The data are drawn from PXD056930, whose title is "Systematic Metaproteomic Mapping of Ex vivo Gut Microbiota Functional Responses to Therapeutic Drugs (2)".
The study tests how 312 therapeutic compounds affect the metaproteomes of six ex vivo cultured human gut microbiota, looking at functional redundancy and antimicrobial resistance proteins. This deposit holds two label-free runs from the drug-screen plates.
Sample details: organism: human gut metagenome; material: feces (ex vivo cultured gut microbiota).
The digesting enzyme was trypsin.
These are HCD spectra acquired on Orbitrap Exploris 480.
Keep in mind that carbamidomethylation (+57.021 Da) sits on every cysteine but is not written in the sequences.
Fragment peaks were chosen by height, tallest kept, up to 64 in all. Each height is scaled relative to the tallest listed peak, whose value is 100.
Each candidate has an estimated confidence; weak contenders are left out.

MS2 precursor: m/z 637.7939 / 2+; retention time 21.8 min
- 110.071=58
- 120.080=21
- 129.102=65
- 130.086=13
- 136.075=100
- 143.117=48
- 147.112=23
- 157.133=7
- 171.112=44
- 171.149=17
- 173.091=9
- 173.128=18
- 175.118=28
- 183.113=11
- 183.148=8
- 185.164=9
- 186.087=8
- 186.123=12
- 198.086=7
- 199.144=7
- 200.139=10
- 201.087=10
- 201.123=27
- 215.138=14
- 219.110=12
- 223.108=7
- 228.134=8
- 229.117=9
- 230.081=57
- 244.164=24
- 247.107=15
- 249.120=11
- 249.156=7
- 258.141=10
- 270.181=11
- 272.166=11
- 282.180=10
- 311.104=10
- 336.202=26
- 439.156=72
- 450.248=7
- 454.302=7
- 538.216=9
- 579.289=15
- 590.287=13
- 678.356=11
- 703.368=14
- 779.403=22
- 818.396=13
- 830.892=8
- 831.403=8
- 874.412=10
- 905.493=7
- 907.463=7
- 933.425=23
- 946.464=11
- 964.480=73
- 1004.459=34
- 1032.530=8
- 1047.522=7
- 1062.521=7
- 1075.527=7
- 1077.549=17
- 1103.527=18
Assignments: 175.118 (y1 +R) | 450.248 (y3 +QF) | 579.289 (y4 +E) | 678.356 (y5 +V) | 779.403 (y6 +T) | 907.463 (y7 +Q) | 964.480 (y8 +G) | 311.104 (b2 +YM(+15.99)) | 946.464 (y8-H2O) | 1047.522 (y9-CH4SO) | 247.107 (b2-CH4SO) | 120.080 (immonium F) | 136.075 (immonium Y)
Top hit: YM(+15.99)GQTVEQFR (very strong, 99%)
PTMs: oxidation on M2 | Elemental formula: C55H83N15O18S | Bond coverage: 7 of 9 | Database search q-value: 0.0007 | Observed mass: 1273.573 Da | Stretches of unproven order: Y1-M2, Q8-F9